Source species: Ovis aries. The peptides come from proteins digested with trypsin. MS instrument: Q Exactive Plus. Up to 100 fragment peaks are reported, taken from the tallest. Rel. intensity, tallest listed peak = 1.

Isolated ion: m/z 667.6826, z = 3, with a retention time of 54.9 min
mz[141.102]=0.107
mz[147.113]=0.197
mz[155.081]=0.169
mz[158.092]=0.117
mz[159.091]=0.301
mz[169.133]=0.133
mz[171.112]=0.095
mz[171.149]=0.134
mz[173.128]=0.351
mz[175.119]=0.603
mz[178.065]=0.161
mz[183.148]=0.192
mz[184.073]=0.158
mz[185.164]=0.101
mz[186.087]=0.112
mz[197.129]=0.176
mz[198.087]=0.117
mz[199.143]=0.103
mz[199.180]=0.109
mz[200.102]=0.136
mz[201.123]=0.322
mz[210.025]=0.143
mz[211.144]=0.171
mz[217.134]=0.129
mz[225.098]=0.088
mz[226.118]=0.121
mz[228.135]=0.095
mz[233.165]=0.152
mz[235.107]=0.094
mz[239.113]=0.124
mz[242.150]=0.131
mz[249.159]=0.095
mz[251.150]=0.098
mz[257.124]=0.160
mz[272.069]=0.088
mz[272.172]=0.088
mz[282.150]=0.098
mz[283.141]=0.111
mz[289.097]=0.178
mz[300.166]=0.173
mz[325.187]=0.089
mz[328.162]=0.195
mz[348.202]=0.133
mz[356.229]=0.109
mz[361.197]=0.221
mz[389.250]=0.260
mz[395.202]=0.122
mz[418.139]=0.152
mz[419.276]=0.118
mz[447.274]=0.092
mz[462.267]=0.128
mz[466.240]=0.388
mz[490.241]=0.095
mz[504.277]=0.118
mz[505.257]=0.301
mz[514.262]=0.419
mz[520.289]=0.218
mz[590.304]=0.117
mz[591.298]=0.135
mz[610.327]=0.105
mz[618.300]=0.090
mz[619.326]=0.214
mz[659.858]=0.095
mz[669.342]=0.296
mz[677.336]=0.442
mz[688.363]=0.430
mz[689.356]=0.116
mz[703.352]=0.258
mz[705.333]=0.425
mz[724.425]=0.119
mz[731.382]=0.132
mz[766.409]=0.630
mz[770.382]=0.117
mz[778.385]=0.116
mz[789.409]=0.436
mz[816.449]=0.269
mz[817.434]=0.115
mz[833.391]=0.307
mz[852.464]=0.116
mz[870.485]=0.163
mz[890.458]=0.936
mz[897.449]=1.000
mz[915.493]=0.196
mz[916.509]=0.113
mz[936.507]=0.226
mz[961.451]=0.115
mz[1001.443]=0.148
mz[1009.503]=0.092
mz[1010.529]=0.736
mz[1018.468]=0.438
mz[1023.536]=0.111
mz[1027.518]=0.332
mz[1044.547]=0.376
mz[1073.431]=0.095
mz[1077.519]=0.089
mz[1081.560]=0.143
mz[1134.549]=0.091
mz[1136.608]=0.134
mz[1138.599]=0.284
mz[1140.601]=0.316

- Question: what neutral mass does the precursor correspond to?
  2000.026 Da, calculated as (m/z − 1.00728) × 3.

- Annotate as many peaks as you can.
  y1 +R (175.119), y2 +W (361.197), y3 +E (490.241), y4 +Q (618.300), y5 +S (705.333), y6 +Q (833.391), y7 +Q (961.451), y8 +G (1018.468), b3 +KVQ (356.229), b7 (870.485), y1-NH3 (158.092), y8-NH3 (1001.443), b2-NH3 (211.144), imm W (159.091)

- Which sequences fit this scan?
  KVQIWQSLGQQSQEWR (99%)